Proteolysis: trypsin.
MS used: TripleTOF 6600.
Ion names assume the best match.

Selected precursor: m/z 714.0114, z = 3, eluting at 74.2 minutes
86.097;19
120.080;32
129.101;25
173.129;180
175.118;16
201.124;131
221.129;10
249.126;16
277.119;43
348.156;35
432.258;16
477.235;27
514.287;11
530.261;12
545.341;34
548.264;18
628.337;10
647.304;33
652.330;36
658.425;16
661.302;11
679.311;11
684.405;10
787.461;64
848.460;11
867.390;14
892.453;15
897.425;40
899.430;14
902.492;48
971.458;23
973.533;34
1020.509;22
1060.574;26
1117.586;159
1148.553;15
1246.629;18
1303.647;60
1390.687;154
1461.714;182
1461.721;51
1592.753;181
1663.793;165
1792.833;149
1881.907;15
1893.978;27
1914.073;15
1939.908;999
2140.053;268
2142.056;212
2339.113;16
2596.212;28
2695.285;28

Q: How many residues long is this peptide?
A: 20 residues long.

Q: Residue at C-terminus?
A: R, arginine.

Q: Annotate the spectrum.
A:
86.10 → imm. L/I
120.08 → imm. F
173.13 → a2+
175.12 → y1+
201.12 → b2+
249.13 → int(FE-CO)
277.12 → int(FE)
348.16 → int(FEA)
432.26 → y3+
477.24 → b4+
530.26 → b5-H2O+
545.34 → y4+
548.26 → b5+
647.30 → y18+++
652.33 → y12++
658.43 → y5+
661.30 → b6-H2O+
679.31 → b6+
787.46 → y6+
902.49 → y7+
973.53 → y8+
1060.57 → y9+
1117.59 → y10+
1246.63 → y11+
1303.65 → y12+
1390.69 → y13+
1461.72 → y14+
1592.75 → y15+
1663.79 → y16+
1792.83 → y17+
1939.91 → y18+

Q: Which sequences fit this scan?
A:
1) TVFEAMASGEGSADEIIEKR (confidence 99%)